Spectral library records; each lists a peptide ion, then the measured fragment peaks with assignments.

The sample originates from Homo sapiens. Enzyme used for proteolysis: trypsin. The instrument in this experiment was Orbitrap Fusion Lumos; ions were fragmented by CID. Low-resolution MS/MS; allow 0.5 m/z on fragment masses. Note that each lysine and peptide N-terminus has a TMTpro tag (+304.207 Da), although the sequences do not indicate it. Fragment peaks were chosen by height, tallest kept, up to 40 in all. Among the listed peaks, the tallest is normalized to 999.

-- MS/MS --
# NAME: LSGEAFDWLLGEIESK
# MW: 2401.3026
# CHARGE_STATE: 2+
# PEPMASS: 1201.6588
Product m/z|Rel. Int.|label
451.42|256|y1
691.49|275|b4
762.53|249|b5 or y4-H2O
780.55|288|y4
909.59|256|y5 or b6
966.64|635|y6
1024.58|999|b7
1025.57|343|b7 M+1
1079.63|433|y7
1085.94|602|
1159.65|259|
1161.54|273|
1162.39|314|
1168.60|300|
1169.57|287|
1174.72|341|
1176.66|252|
1181.67|518|
1183.80|447|
1184.92|378|
1210.70|226|b8
1269.20|235|
1290.66|265|
1291.73|240|
1322.53|238|
1323.64|608|b9
1324.60|289|b9 M+1
1352.60|231|
1364.55|279|
1373.84|227|
1378.77|990|y9
1379.80|406|y9 M+1
1382.51|230|
1436.76|678|b10
1437.76|256|b10 M+1
1493.92|418|y10
1494.89|224|y10 M+1
1544.07|223|
1622.88|424|b12
1864.99|222|b14
ID confidence: high, 99%

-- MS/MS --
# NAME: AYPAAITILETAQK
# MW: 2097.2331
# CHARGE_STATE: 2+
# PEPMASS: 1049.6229
Product m/z|Rel. Int.|label
376.36|183|b1
451.32|119|y1
539.33|172|b2
751.44|142|y4
778.44|101|b5
891.57|143|b6
949.60|165|
959.99|80|
992.63|77|b7
993.67|144|y6
1016.07|81|
1017.19|999|
1018.27|163|
1019.46|100|
1022.58|93|
1023.22|95|
1025.17|73|
1027.44|102|
1028.67|330|
1029.83|138|
1031.63|108|
1033.58|142|
1036.48|78|
1037.45|73|
1038.28|75|
1040.56|96|parent-H2O²⁺
1087.64|82|b8-H2O
1106.69|75|y7
1207.81|152|y8
1208.72|89|y8 M+1
1237.32|95|
1320.94|80|y9
1347.45|233|
1348.68|87|
1559.91|266|y12
1560.91|174|y12 M+1
1938.10|88|
1939.08|75|
1943.17|102|
1943.98|76|
ID confidence: high, 99%